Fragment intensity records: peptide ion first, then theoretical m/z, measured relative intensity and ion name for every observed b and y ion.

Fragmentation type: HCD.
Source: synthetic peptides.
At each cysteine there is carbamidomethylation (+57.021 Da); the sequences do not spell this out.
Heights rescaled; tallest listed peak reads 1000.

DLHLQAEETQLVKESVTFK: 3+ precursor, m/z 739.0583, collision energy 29
147.113   1000 = y1
229.118   274 = b2
240.134   123 = b4 2+
294.181   405 = y2
366.177   942 = b3
395.229   124 = y3
419.737   92 = y7 2+
479.261   347 = b4
519.249   110 = b9 2+
525.813   125 = y9 2+
581.329   241 = y5
607.320   185 = b5
640.366   159 = y11 2+
678.357   192 = b6
689.354   103 = b12 2+
710.372   483 = y6
804.928   444 = y14 2+
807.400   171 = b7
838.467   558 = y7
861.439   126 = b15 2+
868.957   486 = y15 2+
925.499   693 = y16 2+
936.442   266 = b8
937.535   405 = y8
994.028   127 = y17 2+
1050.619   156 = y9
1165.548   159 = b10

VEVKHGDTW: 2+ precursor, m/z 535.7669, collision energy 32
205.097   1000 = y1
229.118   978 = b2
306.145   363 = y2
421.711   404 = y7 2+
433.722   130 = b8 2+
486.233   205 = y8 2+
615.252   644 = y5
743.347   443 = y6
765.389   468 = b7
842.416   769 = y7
866.437   416 = b8
971.458   419 = y8

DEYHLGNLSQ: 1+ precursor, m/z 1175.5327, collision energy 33
147.076   17 = y1
234.108   38 = y2
245.077   51 = b2
347.193   13 = y3
408.140   22 = b3
518.257   14 = y5
545.199   1000 = b4
631.341   37 = y6
658.283   396 = b5
715.305   178 = b6
768.400   150 = y7
829.348   285 = b7
931.463   54 = y8
942.432   154 = b8
1029.464   48 = b9
1060.506   12 = y9

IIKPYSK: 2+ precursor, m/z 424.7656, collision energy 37
147.113   183 = y1
227.175   33 = b2
234.145   572 = y2
247.634   7 = y4 2+
311.682   8 = y5 2+
397.208   250 = y3
494.261   1000 = y4
622.356   287 = y5
735.440   74 = y6

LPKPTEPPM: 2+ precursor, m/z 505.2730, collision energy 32
150.058   21 = y1
211.144   66 = b2
247.111   715 = y2
333.695   12 = b6 2+
339.239   85 = b3
344.164   1000 = y3
382.221   163 = b7 2+
430.747   67 = b8 2+
436.292   53 = b4
448.731   240 = y8 2+
473.206   12 = y4
537.340   25 = b5
666.382   458 = b6
671.307   104 = y6
763.435   137 = b7
799.402   102 = y7
896.455   141 = y8

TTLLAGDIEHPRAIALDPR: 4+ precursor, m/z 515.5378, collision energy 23
203.103   210 = b2
272.172   1000 = y2
316.187   43 = b3
382.556   2 = y10 3+
429.271   28 = b4
456.275   2 = y8 2+
463.265   8 = y12 3+
500.283   85 = y4
501.607   3 = y13 3+
504.801   19 = y9 2+
520.615   48 = y14 3+
520.623   48 = b15 3+
544.294   117 = y15 3+
573.331   17 = y10 2+
581.988   141 = y16 3+
596.660   43 = b17 3+
619.683   198 = y17 3+
637.852   15 = y11 2+
653.365   17 = y18 3+
672.356   5 = b7
694.394   15 = y12 2+
751.907   10 = y13 2+
780.418   53 = y14 2+
780.431   53 = b15 2+
785.440   3 = b8
815.937   122 = y15 2+
872.479   11 = y16 2+

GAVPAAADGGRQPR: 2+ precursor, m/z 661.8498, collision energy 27
228.134   73 = b3
272.172   90 = y2
393.204   39 = y7 2+
396.224   26 = b5
400.230   75 = y3
464.241   25 = y9 2+
467.261   46 = b6
538.298   23 = b7
548.286   1000 = y11 2+
597.821   88 = y12 2+
653.325   637 = b8
670.374   785 = y6
785.401   36 = y7
856.438   39 = y8
923.469   82 = b11
1051.528   75 = b12
1095.565   127 = y11

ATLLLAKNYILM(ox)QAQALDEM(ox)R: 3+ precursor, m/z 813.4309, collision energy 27
173.092   26 = b2
175.119   109 = y1
286.176   452 = b3
322.154   150 = y2
399.260   497 = b4
439.705   74 = y7 2+
451.197   195 = y3
512.344   474 = b5
539.253   43 = y9 2+
551.337   60 = b10 2+
566.224   557 = y4
583.381   103 = b6
607.879   45 = b11 2+
612.771   145 = y10 2+
669.313   52 = y11 2+
679.308   662 = y5
681.397   192 = b12 2+
745.426   231 = b13 2+
750.345   882 = y6
780.945   365 = b14 2+
844.974   42 = b15 2+
878.404   1000 = y7
880.492   182 = b16 2+
949.441   469 = y8
963.974   596 = y16 2+
1020.516   408 = y17 2+
1077.058   79 = y18 2+
1077.499   335 = y9
1101.667   236 = b10
1214.751   225 = b11
1224.535   147 = y10
1337.619   33 = y11
1361.786   127 = b12
1560.882   45 = b14

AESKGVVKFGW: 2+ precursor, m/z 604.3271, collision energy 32
201.087   553 = b2
205.097   512 = y1
262.119   535 = y2
288.119   133 = b3
400.237   10 = b8 2+
409.187   211 = y3
416.214   66 = b4
460.771   369 = y8 2+
473.235   127 = b5
473.771   119 = b9 2+
502.282   153 = b10 2+
504.287   812 = y9 2+
537.282   643 = y4
568.809   129 = y10 2+
572.304   302 = b6
636.350   485 = y5
671.372   298 = b7
735.419   135 = y6
792.440   1000 = y7
799.467   135 = b8
920.535   149 = y8
946.536   120 = b9
1003.557   74 = b10
1007.567   250 = y9
1136.610   9 = y10

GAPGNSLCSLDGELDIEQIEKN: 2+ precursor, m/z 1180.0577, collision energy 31
261.156   369 = y2
390.198   371 = y3
597.299   287 = b7
631.341   333 = y5
760.384   379 = y6
873.468   218 = y7
988.495   250 = y8
1101.579   300 = y9
1116.028   1000 = y20 2+
1287.643   393 = y11
1402.670   277 = y12
1515.754   168 = y13
1599.732   195 = b16
1762.816   213 = y15

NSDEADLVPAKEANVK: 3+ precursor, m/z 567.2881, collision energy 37
147.113   101 = y1
202.082   183 = b2
246.181   43 = y2
317.109   52 = b3
344.703   27 = y6 2+
360.224   75 = y3
380.222   18 = y7 2+
428.748   647 = y8 2+
431.261   158 = y4
446.152   26 = b4
478.282   80 = y9 2+
517.189   5 = b5
534.824   20 = y10 2+
560.304   152 = y5
592.338   46 = y11 2+
627.856   35 = y12 2+
632.216   29 = b6
688.399   157 = y6
692.378   30 = y13 2+
745.300   7 = b7
749.891   9 = y14 2+
759.436   135 = y7
793.407   5 = y15 2+
856.489   1000 = y8
955.557   85 = y9
1068.641   25 = y10
1183.668   15 = y11
1254.705   7 = y12

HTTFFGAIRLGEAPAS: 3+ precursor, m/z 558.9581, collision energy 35
106.050   29 = y1
177.087   45 = y2
239.114   1000 = b2
274.140   523 = y3
317.653   18 = b5 2+
340.162   62 = b3
345.177   32 = y4
487.230   141 = b4
516.275   48 = b9 2+
572.817   28 = b10 2+
601.327   85 = b11 2+
634.298   88 = b5
665.849   956 = b12 2+
691.320   49 = b6
701.367   761 = b13 2+
749.894   42 = b14 2+
785.412   29 = b15 2+
800.426   36 = y8
875.441   24 = b8
1031.542   20 = b9
1041.569   19 = y11
1330.690   42 = b12

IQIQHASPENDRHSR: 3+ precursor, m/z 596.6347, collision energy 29
175.119   49 = y1
242.150   582 = b2
278.159   104 = y4 2+
355.234   114 = b3
392.694   44 = y6 2+
502.762   43 = b9 2+
549.258   238 = y9 2+
555.311   40 = y4
584.776   447 = y10 2+
620.352   32 = b5
653.306   808 = y11 2+
717.335   677 = y12 2+
773.877   1000 = y13 2+
837.906   91 = y14 2+